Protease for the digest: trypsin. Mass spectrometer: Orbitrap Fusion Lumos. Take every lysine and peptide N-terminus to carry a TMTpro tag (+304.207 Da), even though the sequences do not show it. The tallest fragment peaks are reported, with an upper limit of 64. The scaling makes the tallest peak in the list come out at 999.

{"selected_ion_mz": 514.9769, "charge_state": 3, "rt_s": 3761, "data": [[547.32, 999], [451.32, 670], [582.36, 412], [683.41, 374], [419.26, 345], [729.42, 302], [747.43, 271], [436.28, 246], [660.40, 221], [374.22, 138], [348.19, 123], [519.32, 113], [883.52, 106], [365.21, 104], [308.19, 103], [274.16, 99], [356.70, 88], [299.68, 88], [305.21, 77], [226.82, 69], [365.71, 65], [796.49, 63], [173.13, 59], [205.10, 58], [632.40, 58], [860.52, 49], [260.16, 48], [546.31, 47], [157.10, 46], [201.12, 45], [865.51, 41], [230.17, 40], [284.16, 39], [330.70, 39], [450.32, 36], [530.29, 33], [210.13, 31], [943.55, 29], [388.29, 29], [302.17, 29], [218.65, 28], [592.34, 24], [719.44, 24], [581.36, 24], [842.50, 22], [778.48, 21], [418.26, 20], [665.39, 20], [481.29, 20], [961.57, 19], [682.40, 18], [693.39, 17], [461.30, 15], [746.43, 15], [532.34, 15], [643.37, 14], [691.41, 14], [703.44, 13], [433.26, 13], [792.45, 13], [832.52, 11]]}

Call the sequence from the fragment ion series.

The precursor sits at m/z 514.9769 with charge 3+, so the neutral mass is 1541.909 Da.

y ladder as read from the C-terminus, with water plus a proton (19.018) as the base:
y1 451.32: +432.30 = K(+304.21)
y2 582.36: +131.04 = M
y3 683.41: +101.05 = T
y4 796.49: +113.08 = L/I
y5 883.52: +87.03 = S
Mass difference, last y ion to MH+: 659.40 = an open gap

We read the b series from the N-terminus, starting from a proton (1.007):
b1 419.26: +418.25 = N with the terminal +304.21
b2 547.32: +128.06 = Q
b3 660.40: +113.08 = L/I
b4 747.43: +87.03 = S
b5 860.52: +113.09 = L/I
b6 961.57: +101.05 = T
Gap between the last b ion and the whole peptide (MH+, less water): 563.34 = a gap consistent with K(+304.21) + M

NQISLTMK, calculated mass 1541.910 Da, is the peptide that was matched. Note that the steps do not separate L from I.

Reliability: 99%
Fragment matches:
547.32,b2
451.32,y1
582.36,y2
683.41,y3
419.26,b1
729.42,b4-H2O
747.43,b4
660.40,b3
519.32,a2
883.52,y5
305.21,cleaved tag
796.49,y4
173.13,internal IS-CO
632.40,a3
860.52,b5
201.12,internal IS
865.51,y5-H2O
284.16,internal SLT-H2O
530.29,b2-NH3
943.55,b6-H2O
302.17,internal SLT
719.44,a4
842.50,b5-H2O
778.48,y4-H2O
665.39,y3-H2O
961.57,b6
643.37,b3-NH3
433.26,y5-H2O^2
832.52,a5